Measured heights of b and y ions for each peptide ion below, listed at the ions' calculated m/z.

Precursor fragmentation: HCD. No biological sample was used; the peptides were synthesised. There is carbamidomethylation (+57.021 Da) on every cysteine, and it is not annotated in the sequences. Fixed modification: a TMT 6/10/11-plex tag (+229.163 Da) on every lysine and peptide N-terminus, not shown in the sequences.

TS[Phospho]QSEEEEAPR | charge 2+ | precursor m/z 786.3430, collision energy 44
175.119	100	y1+
272.172	67	y2+
331.218	31	b1+
343.209	84	y3+
472.251	43	y4+
601.294	23	y5+
730.337	23	y6+
859.379	13	y7+
946.411	16	y8+
1074.470	10	y9+

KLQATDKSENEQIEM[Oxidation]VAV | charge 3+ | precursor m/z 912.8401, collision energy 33
118.086	4	y1+
189.123	21	y2+
288.192	4	y3+
350.760	4	b2++
414.789	17	b3++
435.227	8	y4+
450.308	8	b4++
500.831	4	b5++
558.345	38	b6++
587.428	12	b1+
736.974	17	b7++
780.490	8	b8++
845.011	21	b9++
902.033	17	b10++
966.554	38	b11++
1030.583	100	b12++
1087.125	46	b13++
1115.682	12	b6+
1151.646	63	b14++
1225.164	25	b15++

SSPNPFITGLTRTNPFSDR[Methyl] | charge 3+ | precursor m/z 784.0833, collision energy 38
189.135	100	y1+
304.162	5	y2+
317.202	24	b1+
391.194	4	y3+
404.234	34	b2+
503.757	2	y8++
538.262	2	y4+
554.281	2	y9++
615.330	81	b4+
635.315	13	y5+
639.333	6	y11++
689.857	4	y12++
746.399	5	y13++
749.358	7	y6+
750.922	7	b12++
850.405	13	y7+
858.468	13	b14++
859.451	24	b6+
868.460	11	y15++
925.481	3	y16++
972.535	8	b7+
974.008	24	y17++
980.528	4	b16++
1017.524	12	y18++
1081.558	31	b18++
1130.604	3	b9+

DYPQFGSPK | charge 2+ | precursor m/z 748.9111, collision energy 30
345.197	89	b1+
376.276	9	y1+
473.328	86	y2+
495.285	12	y7++
508.260	100	b2+
560.361	14	y3+
576.816	10	y8++
605.313	8	b3+
617.382	38	y4+
733.372	26	b4+
764.450	31	y5+
880.440	17	b5+
892.509	7	y6+
937.462	9	b6+
989.562	71	y7+
1024.494	23	b7+
1121.547	1	b8+
1152.625	18	y8+

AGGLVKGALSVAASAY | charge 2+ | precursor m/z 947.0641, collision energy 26
182.081	2	y1+
253.118	2	y2+
301.207	7	b1+
340.150	2	y3+
358.229	2	b2+
411.187	2	y4+
482.225	3	y5+
528.334	4	b4+
556.863	8	b8++
581.293	1	y6+
613.405	18	b9++
627.403	8	b5+
656.921	21	b10++
668.325	2	y7+
706.456	52	b11++
741.974	77	b12++
777.493	100	b13++
821.009	98	b14++
856.527	74	b15++
984.661	4	b6+
1112.719	2	b8+
1225.803	2	b9+
1266.725	1	y11+

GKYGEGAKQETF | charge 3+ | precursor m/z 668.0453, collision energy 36
166.086	26	y1+
267.134	19	y2+
287.192	9	b1+
322.728	16	b2++
404.260	21	b3++
432.771	23	b4++
497.292	100	b5++
525.803	30	b6++
561.321	35	b7++
644.450	16	b2+
739.950	40	b8++
803.980	16	b9++
807.513	9	b3+
858.472	23	y11++
868.501	23	b10++
881.493	47	y5+
952.530	28	y6+
993.577	23	b5+
1009.552	93	y7+
1050.598	19	b6+
1121.635	30	b7+
1195.616	42	y9+
1358.679	28	y10+

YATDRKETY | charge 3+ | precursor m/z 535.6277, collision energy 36
182.081	30	y1+
283.129	13	y2+
393.234	25	b1+
418.727	19	b5++
463.269	100	y5++
464.271	39	b2+
520.782	9	y6++
565.318	27	b3+
571.306	10	y7++
606.825	48	y8++
680.345	95	b4+
769.429	29	y4+
836.446	10	b5+

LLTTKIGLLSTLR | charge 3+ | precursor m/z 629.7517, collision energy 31
175.119	82	y1+
288.203	6	y2+
343.254	43	b1+
389.251	3	y3+
456.338	24	b2+
476.283	5	y4+
508.349	42	b5++
557.386	8	b3+
564.891	45	b6++
589.367	9	y5+
593.402	33	b7++
615.411	100	y9++
649.944	52	b8++
658.434	4	b4+
665.935	15	y10++
702.451	5	y6+
706.486	41	b9++
716.458	43	y11++
750.002	27	b10++
759.472	30	y7+
773.000	77	y12++
800.526	44	b11++
857.068	40	b12++
872.556	15	y8+

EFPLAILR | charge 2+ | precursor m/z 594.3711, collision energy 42
175.119	100	y1+
288.203	11	y2+
359.213	70	b1+
401.287	3	y3+
472.324	7	y4+
506.281	75	b2+
585.408	5	y5+
603.334	13	b3+
682.461	28	y6+
716.418	48	b4+
787.455	67	b5+
829.529	29	y7+
900.539	13	b6+

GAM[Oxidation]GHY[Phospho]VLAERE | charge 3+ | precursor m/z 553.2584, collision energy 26
148.060	2	y1+
304.162	9	y2+
350.176	76	b5++
433.204	11	y3+
471.691	100	b6++
504.241	68	y4+
505.264	13	b3+
521.225	67	b7++
548.745	20	y8++
562.286	9	b4+
577.255	12	y9++
577.767	38	b8++
613.286	17	b9++
617.325	46	y5+
677.807	13	b10++
699.345	3	b5+
716.394	43	y6+
959.423	33	y7+

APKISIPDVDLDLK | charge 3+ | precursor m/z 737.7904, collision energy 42
301.207	35	b1+
376.276	40	y1+
378.263	15	b3++
398.260	2	b2+
434.805	22	b4++
478.321	100	b5++
489.360	69	y2+
534.863	20	b6++
572.327	1	y8++
583.389	2	b7++
604.387	21	y3+
640.903	25	b8++
690.437	1	b9++
717.471	20	y4+
747.950	9	b10++
755.518	7	b3+
832.498	12	y5+
862.006	6	b12++
868.602	5	b4+
931.566	10	y6+
955.634	9	b5+
956.082	4	y13++
1046.593	4	y7+
1068.718	3	b6+
1143.646	18	y8+
1280.798	2	b8+
1343.762	2	y10+

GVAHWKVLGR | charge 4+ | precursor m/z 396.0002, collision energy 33
175.119	9	y1+
232.140	5	y2+
287.192	7	b1+
297.682	15	b4++
345.224	10	y3+
375.568	10	y7+++
379.903	15	b6+++
386.260	40	b2+
390.721	4	b5++
399.247	1	y8+++
401.279	68	y5++
412.925	4	b7+++
444.293	16	y4+
457.297	75	b3+
469.627	1	b9+++
494.319	100	y6++
562.848	8	y7++
594.356	14	b4+
598.367	2	y8++

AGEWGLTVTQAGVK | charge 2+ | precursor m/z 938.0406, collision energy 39
301.207	37	b1+
358.229	26	b2+
376.276	100	y1+
475.344	17	y2+
487.271	87	b3+
532.366	50	y3+
603.403	37	y4+
673.351	24	b4+
730.372	40	b5+
731.461	11	y5+
832.509	29	y6+
843.456	31	b6+
931.577	10	y7+
944.504	28	b7+
1032.625	12	y8+
1043.572	13	b8+
1144.620	8	b9+
1202.731	8	y10+
1272.679	7	b10+
1343.716	5	b11+
1388.810	3	y11+
1400.737	4	b12+
1499.806	2	b13+
1517.853	1	y12+
1574.874	1	y13+